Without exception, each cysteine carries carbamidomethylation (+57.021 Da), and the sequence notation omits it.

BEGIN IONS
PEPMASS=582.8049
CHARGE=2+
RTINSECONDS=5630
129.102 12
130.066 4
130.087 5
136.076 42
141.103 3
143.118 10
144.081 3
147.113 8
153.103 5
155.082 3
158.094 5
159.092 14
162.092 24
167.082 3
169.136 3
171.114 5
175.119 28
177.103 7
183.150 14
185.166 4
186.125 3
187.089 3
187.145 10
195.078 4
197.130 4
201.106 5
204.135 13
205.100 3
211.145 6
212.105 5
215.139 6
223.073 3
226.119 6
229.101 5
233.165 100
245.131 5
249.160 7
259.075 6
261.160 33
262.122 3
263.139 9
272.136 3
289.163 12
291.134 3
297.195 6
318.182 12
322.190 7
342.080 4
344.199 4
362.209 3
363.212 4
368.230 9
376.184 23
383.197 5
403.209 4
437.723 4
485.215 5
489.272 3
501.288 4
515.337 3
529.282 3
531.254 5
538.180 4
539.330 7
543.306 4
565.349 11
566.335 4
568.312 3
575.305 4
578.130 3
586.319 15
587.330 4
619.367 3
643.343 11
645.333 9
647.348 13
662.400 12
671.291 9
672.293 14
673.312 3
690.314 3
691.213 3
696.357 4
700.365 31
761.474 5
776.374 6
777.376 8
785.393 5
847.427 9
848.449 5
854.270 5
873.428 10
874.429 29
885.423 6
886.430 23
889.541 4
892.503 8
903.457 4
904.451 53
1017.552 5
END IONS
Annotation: 129.10 is y1-H2O; 130.09 is y1-NH3; 147.11 is y1; 186.13 is y2-H2O; 204.14 is y2; 212.11 is internal GGP; 233.17 is a2; 261.16 is b2; 318.18 is b3; 376.18 is y4; 489.27 is y5; 568.31 is y6-H2O; 586.32 is y6; 643.34 is y7; 700.37 is y8; 847.43 is y9; 904.45 is y10
Proposed sequence: FLGFGGPIGDGK
Probability: 99%
Next best: n/a
Elemental formula: C55H81N13O15
Calculated mass: 1163.5975 Da
Intensity explained: 37%
Cleavages seen: 9 of 11
Species: Bombyx mori
Observed mass: 1163.595 Da
Specificity: one end was not made by the enzyme
Stretches of unproven order: F1-L2, G9-D10

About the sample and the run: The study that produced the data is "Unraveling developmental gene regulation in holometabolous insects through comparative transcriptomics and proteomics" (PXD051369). Sample origin: Bombyx mori. Sample conditions: material: whole animal; time: egg, freshly laid (white); stage: egg. The digestion used trypsin. The measurements used Orbitrap Exploris 480 as the mass spectrometer and HCD for fragmentation.